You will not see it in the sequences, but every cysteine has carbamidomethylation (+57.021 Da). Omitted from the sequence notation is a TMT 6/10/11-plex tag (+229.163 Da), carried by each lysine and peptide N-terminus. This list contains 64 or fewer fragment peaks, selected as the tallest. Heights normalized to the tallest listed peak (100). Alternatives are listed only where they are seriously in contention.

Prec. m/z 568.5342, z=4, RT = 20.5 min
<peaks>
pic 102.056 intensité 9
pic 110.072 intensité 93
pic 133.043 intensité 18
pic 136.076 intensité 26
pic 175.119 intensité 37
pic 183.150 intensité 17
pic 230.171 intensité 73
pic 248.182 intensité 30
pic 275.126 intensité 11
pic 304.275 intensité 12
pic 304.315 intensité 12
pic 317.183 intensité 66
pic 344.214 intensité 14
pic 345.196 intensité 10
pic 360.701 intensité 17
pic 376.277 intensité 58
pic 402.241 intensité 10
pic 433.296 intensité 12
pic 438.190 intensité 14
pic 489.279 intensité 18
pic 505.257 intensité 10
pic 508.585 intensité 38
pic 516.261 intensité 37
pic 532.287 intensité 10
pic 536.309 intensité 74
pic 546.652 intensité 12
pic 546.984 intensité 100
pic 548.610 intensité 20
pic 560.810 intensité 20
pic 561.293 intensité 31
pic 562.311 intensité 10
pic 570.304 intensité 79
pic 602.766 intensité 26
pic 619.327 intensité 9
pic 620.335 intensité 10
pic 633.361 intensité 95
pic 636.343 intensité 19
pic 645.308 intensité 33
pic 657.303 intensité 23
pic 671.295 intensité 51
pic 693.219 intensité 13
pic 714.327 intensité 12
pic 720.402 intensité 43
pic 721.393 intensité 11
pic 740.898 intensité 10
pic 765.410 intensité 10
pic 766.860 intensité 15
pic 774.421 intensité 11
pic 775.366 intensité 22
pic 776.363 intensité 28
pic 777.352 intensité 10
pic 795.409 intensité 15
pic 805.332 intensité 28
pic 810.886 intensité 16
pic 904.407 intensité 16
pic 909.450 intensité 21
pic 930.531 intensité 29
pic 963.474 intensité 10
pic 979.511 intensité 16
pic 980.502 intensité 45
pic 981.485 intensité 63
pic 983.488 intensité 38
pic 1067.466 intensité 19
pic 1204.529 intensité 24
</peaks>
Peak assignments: 633.36 (y_3), 110.07 (Imm-H), 536.31 (y_2), 230.17 (cleaved tag), 317.18 (y_3(2+)), 376.28 (y_1), 671.30 (b_9(2+)), 720.40 (y_4), 516.26 (b_3), 645.31 (b_4), 930.53 (y_6), 805.33 (b_5), 776.36 (b_11(2+)), 136.08 (Imm-Y), 602.77 (b_8(2+)), 1204.53 (b_8), 1067.47 (b_7), 133.04 (Imm-C(cam)), 360.70 (y_4(2+)), 810.89 (b_12-H2O(2+)), 904.41 (b_6), 438.19 (internal YHH), 344.21 (b_1), 275.13 (internal HH), 102.06 (Imm-E)
Leading candidate: NGDECVYHHPISPCK - secure, 99%
Elemental formula: C92[13C]8H153N25[15N]2O29S2
Calculated mass: 2270.0978 Da
Explained intensity: 51%
Bonds covered: 12 of 14
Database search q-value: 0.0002
Stretches of unproven order: G2-D3, P10-I11

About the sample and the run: Species sampled: Rattus norvegicus. For digestion, trypsin was used. Fragmentation was carried out by HCD, with Q Exactive HF as the instrument.